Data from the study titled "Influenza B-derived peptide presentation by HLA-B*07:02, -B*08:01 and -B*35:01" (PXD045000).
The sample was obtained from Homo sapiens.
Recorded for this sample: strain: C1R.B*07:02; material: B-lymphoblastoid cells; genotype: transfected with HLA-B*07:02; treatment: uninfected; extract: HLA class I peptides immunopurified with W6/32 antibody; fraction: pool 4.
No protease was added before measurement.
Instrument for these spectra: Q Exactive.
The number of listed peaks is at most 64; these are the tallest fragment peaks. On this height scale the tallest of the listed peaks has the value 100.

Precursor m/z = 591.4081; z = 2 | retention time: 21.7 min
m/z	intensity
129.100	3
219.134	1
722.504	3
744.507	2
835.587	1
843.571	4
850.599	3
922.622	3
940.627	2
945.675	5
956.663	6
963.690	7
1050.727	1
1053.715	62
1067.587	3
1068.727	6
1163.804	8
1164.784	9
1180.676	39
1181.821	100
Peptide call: KPIVRKKLSL - 99%
PTMs: none | Elemental formula: C55H104N16O12 | Calculated mass: 1180.8020 Da | Intensity explained: 35% | Backbone bonds with an ion: 7 of 9 | Source protein: DNA mismatch repair protein Mlh3 (MLH3, Q9UHC1) | Precursor neutral mass: 1180.802 Da
Annotated peaks:
129.100	3	unassigned
219.134	1	y2
722.504	3	b6
744.507	2	y6
835.587	1	unassigned
843.571	4	y7
850.599	3	b7
922.622	3	unassigned
940.627	2	unassigned
945.675	5	b8-H2O
956.663	6	y8
963.690	7	b8
1050.727	1	unassigned
1053.715	62	y9
1067.587	3	unassigned
1068.727	6	unassigned
1163.804	8	unassigned
1164.784	9	unassigned
1180.676	39	unassigned
1181.821	100	unassigned